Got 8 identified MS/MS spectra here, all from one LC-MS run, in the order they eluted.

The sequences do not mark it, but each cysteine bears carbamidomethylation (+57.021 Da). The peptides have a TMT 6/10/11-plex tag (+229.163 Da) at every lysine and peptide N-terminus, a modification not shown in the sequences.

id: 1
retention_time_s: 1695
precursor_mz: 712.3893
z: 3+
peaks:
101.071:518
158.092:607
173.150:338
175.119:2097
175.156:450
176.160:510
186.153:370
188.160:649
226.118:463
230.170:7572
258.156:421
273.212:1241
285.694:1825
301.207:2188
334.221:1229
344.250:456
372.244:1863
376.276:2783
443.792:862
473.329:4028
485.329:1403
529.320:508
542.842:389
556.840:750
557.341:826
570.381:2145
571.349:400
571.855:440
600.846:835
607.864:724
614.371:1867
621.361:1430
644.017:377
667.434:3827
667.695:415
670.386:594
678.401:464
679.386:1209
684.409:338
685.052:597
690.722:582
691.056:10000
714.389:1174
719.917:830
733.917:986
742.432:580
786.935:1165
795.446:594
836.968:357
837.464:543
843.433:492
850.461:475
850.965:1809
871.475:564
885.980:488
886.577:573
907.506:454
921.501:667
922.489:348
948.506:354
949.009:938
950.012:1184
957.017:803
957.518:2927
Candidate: AALEQEKESQQLM[Oxidation]R
Match probability: 0.99
Calculated monoisotopic mass: 2134.1458 Da | Share of listed intensity explained: 49% | Bond coverage: 11 of 13
Peak identities: [(101.071, "Q immonium"), (158.092, "y1-NH3+"), (175.119, "y1+"), (230.170, "tag ion"), (258.156, "y2-CH4SO+"), (273.212, "a1+"), (301.207, "b1+"), (344.250, "a2+"), (372.244, "b2+"), (485.329, "b3+"), (614.371, "b4+"), (670.386, "b8-H2O++"), (679.386, "b8++"), (691.056, "prec-CH4SO+++"), (714.389, "b9-NH3++"), (742.432, "b5+"), (786.935, "b10++"), (843.433, "y7-CH4SO+"), (850.965, "b11++"), (871.475, "b6+"), (907.506, "b12++")]

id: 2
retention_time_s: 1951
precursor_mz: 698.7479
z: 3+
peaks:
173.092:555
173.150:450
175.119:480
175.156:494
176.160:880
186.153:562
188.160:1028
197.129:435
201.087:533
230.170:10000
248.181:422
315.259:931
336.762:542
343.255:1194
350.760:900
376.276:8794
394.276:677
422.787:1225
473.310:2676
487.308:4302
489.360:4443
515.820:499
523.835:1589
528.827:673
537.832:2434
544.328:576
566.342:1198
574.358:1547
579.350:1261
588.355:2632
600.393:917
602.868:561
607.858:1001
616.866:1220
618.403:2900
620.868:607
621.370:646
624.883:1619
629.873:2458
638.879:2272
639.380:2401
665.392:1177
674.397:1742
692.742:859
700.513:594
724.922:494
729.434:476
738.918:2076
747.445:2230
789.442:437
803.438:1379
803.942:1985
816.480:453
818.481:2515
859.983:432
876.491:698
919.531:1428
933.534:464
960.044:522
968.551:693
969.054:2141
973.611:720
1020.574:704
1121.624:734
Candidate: LKSGETTTAEEIK
Match probability: 0.99
Calculated monoisotopic mass: 2093.2188 Da | Share of listed intensity explained: 75% | Bond coverage: 12 of 12
Peak identities: [(173.092, "TA internal"), (201.087, "AE internal"), (230.170, "tag ion"), (315.259, "a1+"), (343.255, "b1+"), (350.760, "b2++"), (376.276, "y1+"), (394.276, "b3++"), (422.787, "b4++"), (487.308, "b5++"), (489.360, "y2+"), (528.827, "b6-H2O++"), (537.832, "b6++"), (579.350, "b7-H2O++"), (588.355, "b7++"), (600.393, "y3-H2O+"), (618.403, "y3+"), (629.873, "b8-H2O++"), (638.879, "b8++"), (639.380, "b8++ isotope"), (665.392, "b9-H2O++"), (674.397, "b9++"), (692.742, "prec-H2O+++"), (700.513, "b2+"), (729.434, "y4-H2O+"), (738.918, "b10++"), (747.445, "y4+"), (803.438, "b11++"), (803.942, "b11++ isotope"), (818.481, "y5+"), (859.983, "b12++"), (876.491, "y12++"), (919.531, "y6+"), (973.611, "b5+"), (1020.574, "y7+"), (1121.624, "y8+")]

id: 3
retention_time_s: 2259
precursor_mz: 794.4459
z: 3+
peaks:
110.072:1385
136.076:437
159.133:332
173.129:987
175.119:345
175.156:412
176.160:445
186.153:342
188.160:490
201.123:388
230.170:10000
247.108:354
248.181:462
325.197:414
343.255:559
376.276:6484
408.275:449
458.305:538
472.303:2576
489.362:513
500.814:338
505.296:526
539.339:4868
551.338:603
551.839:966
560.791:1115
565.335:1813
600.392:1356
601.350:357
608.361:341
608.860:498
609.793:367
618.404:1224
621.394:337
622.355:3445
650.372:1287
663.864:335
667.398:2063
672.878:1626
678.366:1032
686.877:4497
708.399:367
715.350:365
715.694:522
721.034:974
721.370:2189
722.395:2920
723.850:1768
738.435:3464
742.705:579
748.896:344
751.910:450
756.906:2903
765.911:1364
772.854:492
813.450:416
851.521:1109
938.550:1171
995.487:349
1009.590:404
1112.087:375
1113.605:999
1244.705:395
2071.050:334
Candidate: LKNEGENEASLAQYK
Match probability: 0.99
Calculated monoisotopic mass: 2380.3207 Da | Share of listed intensity explained: 68% | Bond coverage: 12 of 14
Peak identities: [(136.076, "Y immonium"), (173.129, "SL-CO internal"), (201.123, "SL internal"), (230.170, "tag ion"), (343.255, "b1+"), (376.276, "y1+"), (472.303, "b4++"), (500.814, "b5++"), (505.296, "y7++"), (539.339, "y2+"), (565.335, "b6++"), (601.350, "KNE internal"), (622.355, "b7++"), (650.372, "y3-NH3+"), (667.398, "y3+"), (678.366, "b8-NH3++"), (686.877, "b8++"), (722.395, "b9++"), (738.435, "y4+"), (756.906, "b10-H2O++"), (765.911, "b10++"), (813.450, "b11-H2O++"), (851.521, "y5+"), (938.550, "y6+"), (1009.590, "y7+")]

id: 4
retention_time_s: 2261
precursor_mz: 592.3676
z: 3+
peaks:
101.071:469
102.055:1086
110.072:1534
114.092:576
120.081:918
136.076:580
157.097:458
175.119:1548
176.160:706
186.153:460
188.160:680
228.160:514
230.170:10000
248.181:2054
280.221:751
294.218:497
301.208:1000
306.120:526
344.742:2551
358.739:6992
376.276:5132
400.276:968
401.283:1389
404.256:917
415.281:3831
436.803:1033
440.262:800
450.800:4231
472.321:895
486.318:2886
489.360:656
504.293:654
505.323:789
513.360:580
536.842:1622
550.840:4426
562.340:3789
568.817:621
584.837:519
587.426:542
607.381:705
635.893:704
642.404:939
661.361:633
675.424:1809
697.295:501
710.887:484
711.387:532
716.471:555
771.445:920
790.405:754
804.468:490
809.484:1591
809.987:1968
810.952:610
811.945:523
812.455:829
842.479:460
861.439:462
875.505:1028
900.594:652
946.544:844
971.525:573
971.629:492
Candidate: KEIAAELGEK
Match probability: 0.99
Calculated monoisotopic mass: 1774.0809 Da | Share of listed intensity explained: 58% | Bond coverage: 9 of 9
Peak identities: [(102.055, "E immonium"), (230.170, "tag ion"), (294.218, "b1++"), (358.739, "b2++"), (376.276, "y1+"), (415.281, "b3++"), (450.800, "b4++"), (486.318, "b5++"), (505.323, "y2+"), (550.840, "b6++"), (562.340, "y3+"), (587.426, "b1+"), (607.381, "b7++"), (635.893, "b8++"), (675.424, "y4+"), (716.471, "b2+"), (804.468, "y5+"), (875.505, "y6+"), (900.594, "b4+"), (946.544, "y7+"), (971.629, "b5+")]

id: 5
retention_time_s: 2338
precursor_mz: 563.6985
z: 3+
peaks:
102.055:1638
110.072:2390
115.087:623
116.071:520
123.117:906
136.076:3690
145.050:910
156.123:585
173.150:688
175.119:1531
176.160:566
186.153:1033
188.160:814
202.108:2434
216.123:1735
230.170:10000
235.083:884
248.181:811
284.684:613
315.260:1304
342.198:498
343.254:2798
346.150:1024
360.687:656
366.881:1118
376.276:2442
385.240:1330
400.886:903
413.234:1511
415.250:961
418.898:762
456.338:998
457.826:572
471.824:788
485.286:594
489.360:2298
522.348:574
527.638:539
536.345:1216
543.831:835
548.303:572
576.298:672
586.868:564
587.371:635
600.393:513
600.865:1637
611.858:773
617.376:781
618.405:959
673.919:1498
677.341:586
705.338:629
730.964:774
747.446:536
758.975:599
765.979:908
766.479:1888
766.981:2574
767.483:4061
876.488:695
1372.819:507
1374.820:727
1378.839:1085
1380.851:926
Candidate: LLKEEELK
Match probability: 0.99
Calculated monoisotopic mass: 1688.0693 Da | Share of listed intensity explained: 37% | Bond coverage: 7 of 7
Peak identities: [(102.055, "E immonium"), (230.170, "tag ion"), (315.260, "a1+"), (343.254, "b1+"), (376.276, "y1+"), (456.338, "b2+"), (471.824, "b4++"), (489.360, "y2+"), (536.345, "b5++"), (600.393, "y3-H2O+"), (600.865, "b6++"), (617.376, "y6++"), (618.405, "y3+"), (673.919, "y7++"), (747.446, "y4+"), (876.488, "y5+")]

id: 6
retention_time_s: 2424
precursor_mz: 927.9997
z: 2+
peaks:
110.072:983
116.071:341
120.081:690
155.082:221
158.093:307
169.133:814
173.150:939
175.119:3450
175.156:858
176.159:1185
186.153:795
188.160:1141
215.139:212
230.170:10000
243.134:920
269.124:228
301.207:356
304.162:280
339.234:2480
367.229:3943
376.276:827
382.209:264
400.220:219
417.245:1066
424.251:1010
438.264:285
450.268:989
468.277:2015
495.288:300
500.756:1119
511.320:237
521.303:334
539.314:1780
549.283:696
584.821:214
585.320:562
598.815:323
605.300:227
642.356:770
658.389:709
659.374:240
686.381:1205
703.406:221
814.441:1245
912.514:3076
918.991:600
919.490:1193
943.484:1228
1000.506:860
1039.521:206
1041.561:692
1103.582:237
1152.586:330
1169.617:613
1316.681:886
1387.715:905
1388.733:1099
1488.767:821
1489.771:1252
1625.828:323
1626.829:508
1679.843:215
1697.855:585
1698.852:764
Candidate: HTAFQEGPVLELER
Match probability: 0.99
Calculated monoisotopic mass: 1853.9839 Da | Share of listed intensity explained: 76% | Bond coverage: 12 of 13
Peak identities: [(110.072, "H immonium"), (120.081, "F immonium"), (155.082, "GP internal"), (158.093, "y1-NH3+"), (175.119, "y1+"), (215.139, "LE-CO internal"), (230.170, "tag ion"), (243.134, "LE internal"), (304.162, "y2+"), (339.234, "a1+"), (367.229, "b1+"), (400.220, "y3-NH3+"), (417.245, "y3+"), (450.268, "b2-H2O+"), (468.277, "b2+"), (500.756, "b7++"), (511.320, "a3+"), (521.303, "b3-H2O+"), (539.314, "b3+"), (549.283, "b8++"), (598.815, "b9++"), (658.389, "a4+"), (659.374, "y5+"), (686.381, "b4+"), (814.441, "b5+"), (912.514, "y8+"), (918.991, "prec-H2O++"), (919.490, "prec-NH3++"), (943.484, "b6+"), (1000.506, "b7+"), (1041.561, "y9+"), (1152.586, "y10-NH3+"), (1169.617, "y10+"), (1316.681, "y11+"), (1387.715, "y12+"), (1488.767, "y13+"), (1489.771, "y13+ isotope")]

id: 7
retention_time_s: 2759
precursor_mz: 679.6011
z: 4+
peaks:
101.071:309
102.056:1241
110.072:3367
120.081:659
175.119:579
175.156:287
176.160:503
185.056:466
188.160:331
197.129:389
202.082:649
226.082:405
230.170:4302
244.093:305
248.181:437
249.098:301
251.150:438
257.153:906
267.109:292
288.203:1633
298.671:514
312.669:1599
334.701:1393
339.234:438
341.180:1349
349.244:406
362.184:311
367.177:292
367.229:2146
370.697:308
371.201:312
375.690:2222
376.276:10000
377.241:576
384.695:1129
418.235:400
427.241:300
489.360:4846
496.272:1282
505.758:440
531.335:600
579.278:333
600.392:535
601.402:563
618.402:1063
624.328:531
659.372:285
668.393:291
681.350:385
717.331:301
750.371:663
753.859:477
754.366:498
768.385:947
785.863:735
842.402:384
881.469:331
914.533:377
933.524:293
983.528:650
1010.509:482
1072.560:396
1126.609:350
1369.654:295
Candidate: HEQGSIEM[Oxidation]FEHLVNSNELK
Match probability: 0.99
Calculated monoisotopic mass: 2714.3740 Da | Share of listed intensity explained: 75% | Bond coverage: 15 of 18
Peak identities: [(101.071, "Q immonium"), (102.056, "E immonium"), (110.072, "H immonium"), (120.081, "F immonium"), (202.082, "NS internal"), (226.082, "NE-H2O internal"), (230.170, "tag ion"), (244.093, "NE internal"), (249.098, "EH-H2O internal"), (251.150, "HL internal"), (267.109, "EH internal"), (312.669, "b3++"), (339.234, "a1+"), (341.180, "b4++"), (367.229, "b1+"), (375.690, "b5-H2O++"), (376.276, "y1+"), (384.695, "b5++"), (489.360, "y2+"), (496.272, "b2+"), (505.758, "b7++"), (579.278, "b8++"), (600.392, "y3-H2O+"), (618.402, "y3+"), (624.328, "b3+"), (681.350, "b4+"), (717.331, "b10++"), (750.371, "b5-H2O+"), (768.385, "b5+"), (785.863, "b11++"), (842.402, "b12++"), (881.469, "b6+"), (933.524, "y6+"), (1010.509, "b7+"), (1369.654, "b10-CH4SO+")]

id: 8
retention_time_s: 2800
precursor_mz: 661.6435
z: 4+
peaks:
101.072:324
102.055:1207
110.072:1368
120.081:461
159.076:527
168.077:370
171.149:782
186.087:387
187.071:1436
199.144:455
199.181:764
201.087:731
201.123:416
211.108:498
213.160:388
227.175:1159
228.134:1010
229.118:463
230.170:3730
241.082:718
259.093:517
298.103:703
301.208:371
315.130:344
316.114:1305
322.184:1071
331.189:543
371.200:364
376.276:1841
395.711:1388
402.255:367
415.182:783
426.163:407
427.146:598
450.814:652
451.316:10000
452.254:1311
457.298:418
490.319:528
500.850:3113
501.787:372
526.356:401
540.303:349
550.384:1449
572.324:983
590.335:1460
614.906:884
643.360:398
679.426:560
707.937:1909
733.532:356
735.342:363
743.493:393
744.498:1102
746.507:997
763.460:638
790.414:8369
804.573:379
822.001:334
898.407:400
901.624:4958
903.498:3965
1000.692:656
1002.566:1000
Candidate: ATSTAELVVQGEEVVPAKK
Match probability: 0.99
Calculated monoisotopic mass: 2642.5463 Da | Share of listed intensity explained: 79% | Bond coverage: 15 of 18
Peak identities: [(101.072, "Q immonium"), (102.055, "E immonium"), (159.076, "GE-CO internal"), (171.149, "VV-CO internal"), (186.087, "QG internal"), (187.071, "GE internal"), (199.144, "VV internal"), (201.087, "AE internal"), (201.123, "EV-CO internal"), (211.108, "EV-H2O internal"), (213.160, "LV internal"), (228.134, "VQ internal"), (229.118, "EV internal"), (230.170, "tag ion"), (241.082, "EE-H2O internal"), (259.093, "EE internal"), (298.103, "GEE-H2O internal"), (301.208, "b1+"), (315.130, "QGE internal"), (316.114, "GEE internal"), (376.276, "y1+"), (402.255, "b2+"), (415.182, "GEEV internal"), (451.316, "y4++"), (500.850, "y5++"), (526.356, "PAK internal"), (550.384, "y6++"), (572.324, "b4-H2O+"), (590.335, "b4+"), (614.906, "y7++"), (643.360, "b5-H2O+"), (679.426, "y8++"), (707.937, "y9++"), (733.532, "y2+"), (763.460, "y10-NH3++"), (790.414, "b6+"), (804.573, "y3+"), (901.624, "y4+"), (903.498, "b7+"), (1000.692, "y5+"), (1002.566, "b8+")]

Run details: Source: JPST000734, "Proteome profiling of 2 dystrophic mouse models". Species sampled: Mus musculus. Muscle cryosections lysed in SDS, filter-aided digestion with trypsin, TMT10plex labelling, IPG-IEF pH 3.7-4.9 peptide fractionation; nanoLC C18 with DMSO/formic acid gradient, Q Exactive data-dependent top-5 HCD. Experimental condition: strain: C57BL/6 background; material: tibialis anterior muscle; health: mixed: healthy and Duchenne muscular dystrophy models; multiplexed genotypes: wild type, mdx, mdx52 (3 mice each); fraction: IEF fraction 72. The digest was prepared with trypsin. Spectra from Q Exactive, fragmentation method HCD.